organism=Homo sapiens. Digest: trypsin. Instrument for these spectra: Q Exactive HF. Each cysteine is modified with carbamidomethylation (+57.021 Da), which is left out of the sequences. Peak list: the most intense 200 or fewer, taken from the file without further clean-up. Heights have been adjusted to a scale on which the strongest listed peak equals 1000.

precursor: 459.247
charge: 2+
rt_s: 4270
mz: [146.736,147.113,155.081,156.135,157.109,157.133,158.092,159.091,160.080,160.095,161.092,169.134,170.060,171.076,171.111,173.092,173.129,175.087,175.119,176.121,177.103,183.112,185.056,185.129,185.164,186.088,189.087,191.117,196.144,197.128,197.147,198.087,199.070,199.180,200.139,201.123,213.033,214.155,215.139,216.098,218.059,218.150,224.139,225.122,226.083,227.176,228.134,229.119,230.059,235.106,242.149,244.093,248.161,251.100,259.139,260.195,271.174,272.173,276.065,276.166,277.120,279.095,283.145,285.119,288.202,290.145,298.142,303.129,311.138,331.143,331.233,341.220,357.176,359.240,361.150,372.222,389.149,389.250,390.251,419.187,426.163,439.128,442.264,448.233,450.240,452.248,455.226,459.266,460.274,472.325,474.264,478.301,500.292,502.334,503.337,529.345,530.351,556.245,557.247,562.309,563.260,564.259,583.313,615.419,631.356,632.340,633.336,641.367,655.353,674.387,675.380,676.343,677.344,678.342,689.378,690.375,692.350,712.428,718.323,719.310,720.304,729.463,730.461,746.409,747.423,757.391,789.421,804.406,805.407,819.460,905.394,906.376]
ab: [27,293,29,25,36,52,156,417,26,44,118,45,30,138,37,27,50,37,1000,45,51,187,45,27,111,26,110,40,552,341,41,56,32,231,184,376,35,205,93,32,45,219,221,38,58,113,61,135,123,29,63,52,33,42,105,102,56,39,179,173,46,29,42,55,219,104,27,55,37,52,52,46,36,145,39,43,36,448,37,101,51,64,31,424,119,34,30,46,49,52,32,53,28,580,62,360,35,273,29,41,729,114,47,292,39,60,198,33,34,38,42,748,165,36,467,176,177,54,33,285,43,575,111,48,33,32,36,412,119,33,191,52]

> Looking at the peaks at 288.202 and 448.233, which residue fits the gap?
The residue mass of cysteine (C) with carbamidomethylation is 160.031, which matches the gap of 160.031.

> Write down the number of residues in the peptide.
Length: 7 residues.

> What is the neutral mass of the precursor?
Multiplying (m/z − 1.00728) by 2 gives a neutral mass of 916.479 Da.

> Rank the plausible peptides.
1) QLIDCIR (99%)

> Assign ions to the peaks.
{"175.119": "y1", "676.343": "y5", "563.260": "y4", "448.233": "y3", "224.139": "b2-H2O", "288.202": "y2", "214.155": "a2", "677.344": "y5 isotope", "158.092": "y1-NH3", "450.240": "precursor-H2O++", "564.259": "y4 isotope", "242.149": "b2", "271.174": "y2-NH3", "176.121": "y1 isotope", "225.122": "b2-NH3", "678.342": "y5 2nd isotope", "789.421": "y6", "157.109": "y1-H2O", "389.149": "internal IDC", "452.248": "b4-H2O"}

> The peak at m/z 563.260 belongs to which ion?
At m/z 563.260: y4, corresponding to the last 4 residues (DCIR), charge 1+.

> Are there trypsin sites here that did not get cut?
No missed cleavages.

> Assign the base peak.
The ion at m/z 175.119 is y1, corresponding to the last residue (R), charge 1+.

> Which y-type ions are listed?
y1, y2, y3, y4, y5 and y6.